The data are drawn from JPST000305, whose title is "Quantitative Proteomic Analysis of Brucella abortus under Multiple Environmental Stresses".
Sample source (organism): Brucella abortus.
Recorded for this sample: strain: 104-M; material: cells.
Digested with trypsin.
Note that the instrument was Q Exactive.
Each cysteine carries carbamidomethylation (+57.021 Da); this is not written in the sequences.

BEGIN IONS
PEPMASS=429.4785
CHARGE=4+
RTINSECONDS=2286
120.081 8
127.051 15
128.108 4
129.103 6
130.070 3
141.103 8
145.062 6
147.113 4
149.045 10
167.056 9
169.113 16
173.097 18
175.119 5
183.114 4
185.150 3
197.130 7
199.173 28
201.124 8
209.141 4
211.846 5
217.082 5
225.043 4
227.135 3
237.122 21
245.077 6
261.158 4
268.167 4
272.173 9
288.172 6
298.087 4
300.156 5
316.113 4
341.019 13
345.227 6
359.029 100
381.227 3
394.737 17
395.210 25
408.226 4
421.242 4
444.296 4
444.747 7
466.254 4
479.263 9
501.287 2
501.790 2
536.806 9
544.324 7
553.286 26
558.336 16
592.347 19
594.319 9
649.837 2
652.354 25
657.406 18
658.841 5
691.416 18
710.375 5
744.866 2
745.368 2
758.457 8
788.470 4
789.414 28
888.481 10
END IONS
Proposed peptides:
  IIGDEDALVHVSGHPR (prob. 99%)
Mods: none
Elemental formula: C74H119N23O24
Precursor mass error: +2.9 ppm
Share of listed intensity explained: 28%
From protein: Metallo-beta-lactamase family protein (BruAb1_0831, Q57DT6)
Measured neutral mass: 1713.885 Da
Stretches of unproven order: G3-D4, G13-H14
Peak annotations:
789.41	y7
553.29	y5
652.35	y6
395.21	y7^2+
888.48	y8
594.32	y11^2+
272.17	y2
536.81	y10^2+
444.75	y8^2+
300.16	internal-DAL
658.84	y12^2+
175.12	y1
466.25	y4
316.11	internal-EDA
501.79	y9^2+ isotope
745.37	y14^2+ isotope
649.84	y12-H2O^2+
744.87	y14^2+
501.29	y9^2+